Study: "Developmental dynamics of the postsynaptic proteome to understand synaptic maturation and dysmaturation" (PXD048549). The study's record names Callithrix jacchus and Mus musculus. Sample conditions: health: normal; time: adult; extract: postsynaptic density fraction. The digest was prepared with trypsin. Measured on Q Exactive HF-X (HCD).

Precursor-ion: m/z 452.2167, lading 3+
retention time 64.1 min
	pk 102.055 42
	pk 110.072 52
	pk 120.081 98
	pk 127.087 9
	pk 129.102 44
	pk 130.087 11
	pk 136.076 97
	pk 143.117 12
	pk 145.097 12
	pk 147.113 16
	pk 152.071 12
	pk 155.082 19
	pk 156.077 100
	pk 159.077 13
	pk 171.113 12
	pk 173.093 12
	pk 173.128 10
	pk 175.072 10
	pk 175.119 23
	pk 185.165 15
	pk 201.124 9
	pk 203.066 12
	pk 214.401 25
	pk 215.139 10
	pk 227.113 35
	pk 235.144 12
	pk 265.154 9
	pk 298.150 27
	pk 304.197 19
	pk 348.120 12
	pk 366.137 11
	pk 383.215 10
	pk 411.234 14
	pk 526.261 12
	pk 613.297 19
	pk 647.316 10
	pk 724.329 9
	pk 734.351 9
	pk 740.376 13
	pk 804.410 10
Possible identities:
1. KHEAFESDLAAH (0.99)
Mods: none | Chemical formula: C59H87N17O20 | Calculated mass: 1353.6313 Da | Precursor error: -2.3 ppm | Bonds covered: 6 of 11 | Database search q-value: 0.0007 | Neutral mass: 1353.628 Da | Order taken from the database: K1-E6
Ions assigned: y1+ (156.077), y2+ (227.113), y3+ (298.150), y4+ (411.234), y5+ (526.261), y6+ (613.297), internal SD-CO (175.072), internal SD (203.066), E immonium (102.055), H immonium (110.072), F immonium (120.081)